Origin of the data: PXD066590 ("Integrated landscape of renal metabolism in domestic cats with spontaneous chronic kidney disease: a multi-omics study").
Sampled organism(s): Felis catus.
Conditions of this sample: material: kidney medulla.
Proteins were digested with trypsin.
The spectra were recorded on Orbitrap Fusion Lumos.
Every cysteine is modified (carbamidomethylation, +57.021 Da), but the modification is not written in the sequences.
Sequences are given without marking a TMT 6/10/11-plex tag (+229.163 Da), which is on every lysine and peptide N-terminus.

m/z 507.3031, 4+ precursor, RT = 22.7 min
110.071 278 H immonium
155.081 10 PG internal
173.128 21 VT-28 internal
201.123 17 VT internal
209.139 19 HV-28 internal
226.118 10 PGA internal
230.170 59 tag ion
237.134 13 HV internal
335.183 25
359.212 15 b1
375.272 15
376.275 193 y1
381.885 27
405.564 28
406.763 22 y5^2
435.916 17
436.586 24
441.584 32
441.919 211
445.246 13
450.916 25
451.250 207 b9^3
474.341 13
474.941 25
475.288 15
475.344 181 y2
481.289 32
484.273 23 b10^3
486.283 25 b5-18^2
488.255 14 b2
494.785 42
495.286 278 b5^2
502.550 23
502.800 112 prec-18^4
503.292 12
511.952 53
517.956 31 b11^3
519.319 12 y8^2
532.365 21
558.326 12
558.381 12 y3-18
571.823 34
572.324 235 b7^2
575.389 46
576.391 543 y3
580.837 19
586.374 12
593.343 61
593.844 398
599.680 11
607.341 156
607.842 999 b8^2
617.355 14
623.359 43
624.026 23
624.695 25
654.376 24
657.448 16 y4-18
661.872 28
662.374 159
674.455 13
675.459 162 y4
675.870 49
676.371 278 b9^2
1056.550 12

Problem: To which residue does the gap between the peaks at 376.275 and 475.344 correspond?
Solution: The difference is 99.069, which corresponds to valine (V), residue mass 99.068.

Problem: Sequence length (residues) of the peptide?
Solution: It contains 13 residues.

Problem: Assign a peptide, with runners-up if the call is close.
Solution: EESGKPGAHVTVK
Est. probability: 99%